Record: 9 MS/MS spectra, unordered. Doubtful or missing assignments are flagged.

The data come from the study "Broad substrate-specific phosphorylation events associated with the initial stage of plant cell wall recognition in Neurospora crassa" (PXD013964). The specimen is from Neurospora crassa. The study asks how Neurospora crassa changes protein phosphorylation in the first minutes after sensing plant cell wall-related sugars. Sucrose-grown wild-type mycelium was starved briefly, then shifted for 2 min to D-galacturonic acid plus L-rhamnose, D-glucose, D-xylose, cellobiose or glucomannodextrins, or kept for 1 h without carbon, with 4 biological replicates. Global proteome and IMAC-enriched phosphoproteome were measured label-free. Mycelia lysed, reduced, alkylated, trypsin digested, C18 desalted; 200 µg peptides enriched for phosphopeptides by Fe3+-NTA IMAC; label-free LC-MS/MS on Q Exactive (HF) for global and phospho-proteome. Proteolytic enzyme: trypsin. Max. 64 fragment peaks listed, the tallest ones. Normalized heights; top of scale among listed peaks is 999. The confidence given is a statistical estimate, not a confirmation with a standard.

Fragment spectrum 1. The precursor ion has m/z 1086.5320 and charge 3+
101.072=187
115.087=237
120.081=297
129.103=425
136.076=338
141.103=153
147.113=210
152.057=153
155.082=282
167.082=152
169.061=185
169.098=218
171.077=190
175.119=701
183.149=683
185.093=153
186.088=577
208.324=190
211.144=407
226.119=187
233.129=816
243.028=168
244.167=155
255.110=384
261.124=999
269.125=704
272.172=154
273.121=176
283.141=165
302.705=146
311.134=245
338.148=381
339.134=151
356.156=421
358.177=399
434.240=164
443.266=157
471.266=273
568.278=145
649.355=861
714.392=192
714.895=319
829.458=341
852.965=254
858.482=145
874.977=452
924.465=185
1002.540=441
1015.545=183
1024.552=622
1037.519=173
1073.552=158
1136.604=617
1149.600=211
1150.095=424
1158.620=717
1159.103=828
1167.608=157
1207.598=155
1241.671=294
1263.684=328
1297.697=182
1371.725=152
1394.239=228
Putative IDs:
* ANSTPYPLPGNPTTPLATS[Phospho]PNTRPLANTSAR, probability 80%
* ANSTPYPLPGNPTTPLAT[Phospho]SPNTRPLANTSAR, probability 10%
These differ only in where the modification sits.
Explained peaks, assuming the first:
136.076: Imm-Y
169.061: b2-NH3+
175.119: y1+
186.088: b2+
255.110: b3-H2O+
269.125: PGN internal
273.121: b3+
356.156: b4-H2O+
358.177: PYP internal
434.240: y4+
471.266: PYPL internal
568.278: PGNPTT internal
649.355: y12++
714.392: y7-H2O+
829.458: y8+
874.977: y17-H3PO4++
1024.552: y20-H3PO4++
1073.552: y20++
1158.620: y23-H3PO4++
1207.598: y23++
1263.684: y25-H3PO4++
1297.697: y12+

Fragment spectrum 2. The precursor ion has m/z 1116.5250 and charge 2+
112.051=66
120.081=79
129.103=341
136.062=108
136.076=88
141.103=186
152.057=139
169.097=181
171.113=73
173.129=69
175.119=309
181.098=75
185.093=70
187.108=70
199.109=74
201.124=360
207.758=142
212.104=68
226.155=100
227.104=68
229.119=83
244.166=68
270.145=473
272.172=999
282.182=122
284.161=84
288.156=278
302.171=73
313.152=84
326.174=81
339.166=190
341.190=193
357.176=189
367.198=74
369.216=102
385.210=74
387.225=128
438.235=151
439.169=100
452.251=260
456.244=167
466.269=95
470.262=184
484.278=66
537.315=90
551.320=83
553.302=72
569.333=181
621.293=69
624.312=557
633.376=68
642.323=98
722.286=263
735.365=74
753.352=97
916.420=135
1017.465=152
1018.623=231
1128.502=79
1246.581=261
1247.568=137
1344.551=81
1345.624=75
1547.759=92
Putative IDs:
* SSIVSITTVTQTYEPADS[Phospho]PR, probability 99%
Stretches of unproven order: S1-I3, S5-V9, T10-E14, P15-D17
Explained peaks:
136.076: Imm-Y
141.103: PA-CO internal
169.097: PA internal
173.129: SI-CO internal
175.119: y1+
187.108: VS internal
199.109: EP-CO internal
201.124: SI internal
227.104: EP internal
270.145: b3-H2O+
272.172: y2+
284.161: SIT-H2O internal
288.156: b3+
302.171: SIT internal
341.190: y3-H3PO4+
369.216: b4-H2O+
387.225: b4+
439.169: y3+
456.244: b5-H2O+
569.333: b6-H2O+
624.312: y6-H3PO4+
722.286: y6+
753.352: y7-H3PO4+
916.420: y8-H3PO4+
1017.465: y9-H3PO4+
1246.581: y11-H3PO4+
1344.551: y11+
1345.624: y12-H3PO4+

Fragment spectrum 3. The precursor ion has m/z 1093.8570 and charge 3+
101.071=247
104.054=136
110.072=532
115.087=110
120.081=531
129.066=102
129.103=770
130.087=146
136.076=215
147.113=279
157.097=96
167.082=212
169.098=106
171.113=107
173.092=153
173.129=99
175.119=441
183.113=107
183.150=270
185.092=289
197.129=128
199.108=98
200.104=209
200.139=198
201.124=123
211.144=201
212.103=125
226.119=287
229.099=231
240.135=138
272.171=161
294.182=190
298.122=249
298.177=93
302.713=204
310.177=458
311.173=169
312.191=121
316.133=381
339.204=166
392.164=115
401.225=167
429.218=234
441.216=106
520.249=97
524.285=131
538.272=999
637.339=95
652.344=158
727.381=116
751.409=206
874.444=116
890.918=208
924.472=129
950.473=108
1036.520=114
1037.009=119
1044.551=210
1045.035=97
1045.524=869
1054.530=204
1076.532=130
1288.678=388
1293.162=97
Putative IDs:
* KAS[Phospho]TTSQLSVDLEDEHGIPQIGQQVPMYK, probability 25%
* KASTTS[Phospho]QLSVDLEDEHGIPQIGQQVPMYK, probability 25%
* KASTTSQLS[Phospho]VDLEDEHGIPQIGQQVPMYK, probability 15%
* KASTT[Phospho]SQLSVDLEDEHGIPQIGQQVPMYK, probability 15%
These differ only in where the modification sits.
Explained peaks, assuming the first:
101.071: Imm-Q
104.054: Imm-M
110.072: Imm-H
129.103: y1-H2O+
130.087: y1-NH3+
136.076: Imm-Y
147.113: y1+
183.113: b2-NH3+
200.139: b2+
310.177: y2+
339.204: IPQ internal
392.164: PMY internal
441.216: y3+
524.285: PQIGQ internal
538.272: y4+
637.339: y5+
652.344: PQIGQQ internal
890.918: b17-H3PO4++
950.473: y8+
1288.678: y11+

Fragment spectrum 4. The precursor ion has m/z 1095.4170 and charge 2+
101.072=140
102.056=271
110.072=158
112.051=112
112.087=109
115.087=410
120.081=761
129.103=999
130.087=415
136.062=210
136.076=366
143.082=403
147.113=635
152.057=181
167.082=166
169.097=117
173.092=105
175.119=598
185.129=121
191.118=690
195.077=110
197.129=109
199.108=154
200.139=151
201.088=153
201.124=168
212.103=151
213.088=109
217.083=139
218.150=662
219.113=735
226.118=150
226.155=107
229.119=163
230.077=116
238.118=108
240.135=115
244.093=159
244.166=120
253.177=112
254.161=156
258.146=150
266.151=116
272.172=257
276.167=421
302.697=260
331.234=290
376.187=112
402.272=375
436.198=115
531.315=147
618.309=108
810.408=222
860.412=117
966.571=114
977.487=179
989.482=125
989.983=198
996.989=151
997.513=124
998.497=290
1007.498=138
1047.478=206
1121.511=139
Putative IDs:
* AFLDNDS[Phospho]QDDT[Phospho]NYEALAK, probability 90%
Stretches of unproven order: A1-F2, L3-Y13
Explained peaks:
101.072: Imm-Q
102.056: Imm-E
120.081: Imm-F
129.103: y1-H2O+
130.087: y1-NH3+
136.076: Imm-Y
147.113: y1+
191.118: a2+
200.139: y2-H2O+
201.124: y2-NH3+
218.150: y2+
219.113: b2+
331.234: y3+
376.187: FLD internal
402.272: y4+
531.315: y5+
1121.511: y10-H3PO4+

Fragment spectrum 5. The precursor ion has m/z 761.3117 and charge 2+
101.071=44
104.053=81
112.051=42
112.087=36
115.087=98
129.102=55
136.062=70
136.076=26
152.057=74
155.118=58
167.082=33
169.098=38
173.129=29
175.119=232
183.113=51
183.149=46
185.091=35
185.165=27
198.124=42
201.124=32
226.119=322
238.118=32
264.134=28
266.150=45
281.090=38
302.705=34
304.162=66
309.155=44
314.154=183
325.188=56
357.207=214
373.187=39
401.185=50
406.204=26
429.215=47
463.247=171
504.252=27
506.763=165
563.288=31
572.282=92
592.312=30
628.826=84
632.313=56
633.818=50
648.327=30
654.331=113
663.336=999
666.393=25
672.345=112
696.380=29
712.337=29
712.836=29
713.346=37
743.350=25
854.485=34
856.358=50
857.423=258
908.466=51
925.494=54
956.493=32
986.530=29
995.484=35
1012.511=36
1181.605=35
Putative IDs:
* S[Phospho]LMSPDIARS[Phospho]ER, probability 99%
Stretches of unproven order: S1-L2, M3-S10
Explained peaks:
104.053: Imm-M
112.087: Imm-R-NH3
175.119: y1+
183.113: b2-H3PO4+
281.090: b2+
304.162: y2+
314.154: b3-H3PO4+
357.207: y6-H3PO4++
373.187: y3-H3PO4+
401.185: b4-H3PO4+
429.215: LMSP internal
463.247: y8-H3PO4++
506.763: y9-H3PO4++
572.282: y10-H3PO4++
628.826: y11-H3PO4++
712.337: precursor-H3PO4++
712.836: precursor-H3PO4++ 13C
925.494: y8-H3PO4+
1012.511: y9-H3PO4+

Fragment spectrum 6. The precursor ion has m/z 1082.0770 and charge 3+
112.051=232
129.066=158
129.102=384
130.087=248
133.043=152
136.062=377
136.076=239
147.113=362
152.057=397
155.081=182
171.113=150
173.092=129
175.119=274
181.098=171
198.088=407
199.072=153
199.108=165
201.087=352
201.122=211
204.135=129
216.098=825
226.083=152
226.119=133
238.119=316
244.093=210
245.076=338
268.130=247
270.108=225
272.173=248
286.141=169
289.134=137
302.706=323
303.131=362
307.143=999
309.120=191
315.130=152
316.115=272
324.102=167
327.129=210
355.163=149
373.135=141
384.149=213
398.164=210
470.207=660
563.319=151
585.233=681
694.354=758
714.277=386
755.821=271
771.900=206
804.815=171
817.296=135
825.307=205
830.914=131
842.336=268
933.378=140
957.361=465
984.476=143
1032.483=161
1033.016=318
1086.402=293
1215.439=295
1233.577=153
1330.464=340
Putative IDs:
* TNSPTS[Phospho]SSSAAEDIAENTADEEDQEDYC[Carbamidomethyl]K, probability 20%
* TNSPTSS[Phospho]SSAAEDIAENTADEEDQEDYC[Carbamidomethyl]K, probability 15%
* TNSPTSSS[Phospho]SAAEDIAENTADEEDQEDYC[Carbamidomethyl]K, probability 15%
* TNSPTSSSS[Phospho]AAEDIAENTADEEDQEDYC[Carbamidomethyl]K, probability 15%
These differ only in where the modification sits.
Explained peaks, assuming the first:
129.102: y1-H2O+
130.087: y1-NH3+
133.043: Imm-C(cam)
136.076: Imm-Y
147.113: y1+
155.081: TA-H2O internal
171.113: PT-CO internal
173.092: TA internal
181.098: PT-H2O internal
198.088: b2-H2O+
199.072: b2-NH3+
199.108: PT internal
201.087: AE internal
216.098: b2+
226.083: EN-H2O internal
244.093: EN internal
245.076: ED internal
268.130: SPT-H2O internal
286.141: SPT internal
289.134: y2-H2O+
303.131: b3+
307.143: y2+
315.130: AEN internal
316.115: AED internal
324.102: YC[Carbamidomethyl] internal
373.135: EDQ internal
470.207: y3+
585.233: y4+
714.277: y5+
825.307: y6-NH3+
842.336: y6+
957.361: y7+
1086.402: y8+
1215.439: y9+
1330.464: y10+

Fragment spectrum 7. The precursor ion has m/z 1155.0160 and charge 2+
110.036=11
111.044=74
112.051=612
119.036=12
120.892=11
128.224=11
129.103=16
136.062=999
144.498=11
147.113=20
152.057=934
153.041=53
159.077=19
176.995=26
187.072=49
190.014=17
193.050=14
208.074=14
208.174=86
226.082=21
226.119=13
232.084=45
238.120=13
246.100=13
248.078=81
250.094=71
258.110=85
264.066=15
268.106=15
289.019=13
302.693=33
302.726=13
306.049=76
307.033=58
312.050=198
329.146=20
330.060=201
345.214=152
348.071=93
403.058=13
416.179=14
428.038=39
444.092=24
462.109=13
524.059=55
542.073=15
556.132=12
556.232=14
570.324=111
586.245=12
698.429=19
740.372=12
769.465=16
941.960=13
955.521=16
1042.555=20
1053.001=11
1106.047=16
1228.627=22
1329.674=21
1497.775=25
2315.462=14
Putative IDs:
* DAAASGTAS[Phospho]PATGESGEAKPQPTK, probability 65%
* DAAASGT[Phospho]ASPATGESGEAKPQPTK, probability 20%
These differ only in where the modification sits.
Explained peaks, assuming the first:
129.103: y1-H2O+
147.113: y1+
159.077: a2+
187.072: b2+
258.110: b3+
329.146: b4+
345.214: y3+
416.179: b5+
556.232: b7-H2O+
570.324: y5+
698.429: y6+
740.372: y15-H2O++
769.465: y7+
941.960: y20-H3PO4++
955.521: y9+
1042.555: y10+
1053.001: y22-H2O++
1106.047: precursor-H3PO4++
1228.627: y12+
1329.674: y13+
1497.775: y15+

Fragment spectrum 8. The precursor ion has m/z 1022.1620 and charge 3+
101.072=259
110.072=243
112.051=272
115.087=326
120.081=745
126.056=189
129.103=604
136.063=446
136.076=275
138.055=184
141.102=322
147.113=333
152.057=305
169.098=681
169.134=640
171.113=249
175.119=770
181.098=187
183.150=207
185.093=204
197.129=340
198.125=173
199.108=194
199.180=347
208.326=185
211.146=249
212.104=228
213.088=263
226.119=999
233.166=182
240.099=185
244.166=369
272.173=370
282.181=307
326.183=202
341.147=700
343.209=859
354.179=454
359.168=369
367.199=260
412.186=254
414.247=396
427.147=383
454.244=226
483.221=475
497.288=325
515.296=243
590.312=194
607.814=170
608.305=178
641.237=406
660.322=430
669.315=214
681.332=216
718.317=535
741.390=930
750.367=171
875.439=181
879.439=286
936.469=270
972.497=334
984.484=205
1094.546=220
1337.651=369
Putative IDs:
* WATIPDQAAPTPAIPVPQQSSS[Phospho]PETAPAR, probability 50%
* WATIPDQAAPTPAIPVPQQS[Phospho]SSPETAPAR, probability 20%
* WATIPDQAAPTPAIPVPQQSS[Phospho]SPETAPAR, probability 15%
These differ only in where the modification sits.
Explained peaks, assuming the first:
101.072: Imm-Q
175.119: y1+
282.181: PAI internal
326.183: y3-NH3+
341.147: PDQ internal
343.209: y3+
354.179: PQQ internal
359.168: b3+
367.199: APTP internal
412.186: PDQA internal
414.247: y4+
454.244: b4-H2O+
483.221: PDQAA internal
497.288: y5-H2O+
515.296: y5+
718.317: y13++
741.390: y7+
984.484: y10-H3PO4+
1337.651: y13-H3PO4+

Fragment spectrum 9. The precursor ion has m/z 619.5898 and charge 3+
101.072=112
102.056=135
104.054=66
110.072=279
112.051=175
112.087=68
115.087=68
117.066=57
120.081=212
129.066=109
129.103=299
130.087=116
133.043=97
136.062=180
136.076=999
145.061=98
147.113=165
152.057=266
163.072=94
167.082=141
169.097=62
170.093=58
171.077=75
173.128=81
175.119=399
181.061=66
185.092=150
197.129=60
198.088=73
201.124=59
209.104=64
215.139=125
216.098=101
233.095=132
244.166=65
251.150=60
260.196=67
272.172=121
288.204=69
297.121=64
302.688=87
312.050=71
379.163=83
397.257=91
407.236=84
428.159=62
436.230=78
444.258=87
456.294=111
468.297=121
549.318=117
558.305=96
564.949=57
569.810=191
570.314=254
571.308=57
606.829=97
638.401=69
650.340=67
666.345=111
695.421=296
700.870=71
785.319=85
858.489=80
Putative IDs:
* SGT[Phospho]S[Phospho]YGAGSAYGGIAHLK, probability 20%
* SGTS[Phospho]YGAGS[Phospho]AYGGIAHLK, probability 15%
* SGTS[Phospho]Y[Phospho]GAGSAYGGIAHLK, probability 15%
* SGTSY[Phospho]GAGS[Phospho]AYGGIAHLK, probability 10%
These differ only in where the modification sits.
Explained peaks, assuming the first:
110.072: Imm-H
117.066: a2+
129.103: y1-H2O+
130.087: y1-NH3+
136.076: Imm-Y
145.061: b2+
147.113: y1+
198.088: AGS-H2O internal
216.098: AGS internal
260.196: y2+
379.163: GSAY internal
397.257: y3+
468.297: y4+
638.401: y6+
695.421: y7+
858.489: y8+